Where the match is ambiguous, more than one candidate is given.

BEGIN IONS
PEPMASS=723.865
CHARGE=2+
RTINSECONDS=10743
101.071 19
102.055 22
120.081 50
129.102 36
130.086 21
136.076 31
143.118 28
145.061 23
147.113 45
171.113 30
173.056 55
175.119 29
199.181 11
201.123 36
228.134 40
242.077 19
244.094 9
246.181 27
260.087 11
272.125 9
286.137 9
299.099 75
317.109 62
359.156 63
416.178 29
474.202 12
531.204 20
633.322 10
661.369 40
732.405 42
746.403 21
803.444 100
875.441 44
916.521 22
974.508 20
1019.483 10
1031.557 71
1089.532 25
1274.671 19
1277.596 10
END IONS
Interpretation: (carb)-ESGVDIAAGNMLVK - 99%
Chemical formula: C60H103N17O22S | Bond coverage: 10 of 13 | Source protein: Trifunctional purine biosynthetic protein adenosine-3 (GART, P22102) | Residues: 439-452 | Organism: Homo sapiens | Observed mass: 1445.715 Da | Order taken from the database: G9-L12
Ions assigned: 102.055 [immonium E], 129.102 [y1-18], 130.086 [y1-17], 145.061 [a1], 147.113 [y1], 173.056 [b1], 242.077 [b2-18], 246.181 [y2], 260.087 [b2], 272.125 [int. GVD], 299.099 [b3-18], 317.109 [b3], 359.156 [int. SGVD], 416.178 [b4], 531.204 [b5], 661.369 [y6], 732.405 [y7], 803.444 [y8], 916.521 [y9], 1031.557 [y10], 1274.671 [y13]

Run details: The analysed material came from Homo sapiens. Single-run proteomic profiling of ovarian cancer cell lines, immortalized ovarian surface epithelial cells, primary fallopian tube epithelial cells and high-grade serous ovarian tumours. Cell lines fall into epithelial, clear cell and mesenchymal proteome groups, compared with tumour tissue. Sample conditions: material: cell line; strain: TOV112DR. Digest: trypsin. The fragmentation method was HCD.